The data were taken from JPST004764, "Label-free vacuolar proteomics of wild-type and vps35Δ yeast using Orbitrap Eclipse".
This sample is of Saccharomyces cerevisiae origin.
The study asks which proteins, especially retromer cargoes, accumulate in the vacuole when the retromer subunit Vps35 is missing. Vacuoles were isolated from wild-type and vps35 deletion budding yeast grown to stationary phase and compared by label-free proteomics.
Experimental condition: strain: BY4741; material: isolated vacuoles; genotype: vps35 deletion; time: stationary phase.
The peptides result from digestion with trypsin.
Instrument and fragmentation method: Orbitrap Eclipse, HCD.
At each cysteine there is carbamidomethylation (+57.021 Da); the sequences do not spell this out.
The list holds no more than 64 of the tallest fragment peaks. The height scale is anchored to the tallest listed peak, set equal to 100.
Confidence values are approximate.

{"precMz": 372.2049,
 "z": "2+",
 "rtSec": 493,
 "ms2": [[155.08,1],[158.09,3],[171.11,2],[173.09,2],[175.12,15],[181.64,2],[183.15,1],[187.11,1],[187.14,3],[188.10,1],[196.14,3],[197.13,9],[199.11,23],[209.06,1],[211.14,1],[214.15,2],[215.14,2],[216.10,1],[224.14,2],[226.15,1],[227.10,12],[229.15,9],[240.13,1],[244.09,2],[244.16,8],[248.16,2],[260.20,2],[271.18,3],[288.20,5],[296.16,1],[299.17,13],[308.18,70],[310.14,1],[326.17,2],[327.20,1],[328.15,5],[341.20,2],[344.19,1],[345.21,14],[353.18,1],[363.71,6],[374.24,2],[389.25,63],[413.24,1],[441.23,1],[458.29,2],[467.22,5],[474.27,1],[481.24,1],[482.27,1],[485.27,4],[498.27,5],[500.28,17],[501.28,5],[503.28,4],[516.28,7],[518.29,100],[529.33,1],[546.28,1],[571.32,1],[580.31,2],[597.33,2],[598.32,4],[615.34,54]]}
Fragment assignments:
175.12 → y1
288.20 → y2
389.25 → y3
518.29 → y4
615.34 → y5
308.18 → y5^2+
158.09 → y1-NH3
271.18 → y2-NH3
500.28 → y4-H2O
597.33 → y5-H2O
598.32 → y5-NH3
299.17 → y5-H2O^2+
187.14 → internal TI-CO
197.13 → internal TI-H2O
199.11 → internal PE-CO
215.14 → internal TI
227.10 → internal PE
310.14 → internal PET-H2O
328.15 → internal PET
441.23 → internal PETI
Leading candidate: GAPETIR (very high, 99%)
Explained intensity: 78%
Bond coverage: 5 of 6
Protein match: Endoplasmic reticulum transmembrane helix translocase (SPF1, P39986)
Protein's organism: Saccharomyces cerevisiae
Precursor neutral mass: 742.395 Da
Residues whose order the peaks leave open: G1-A2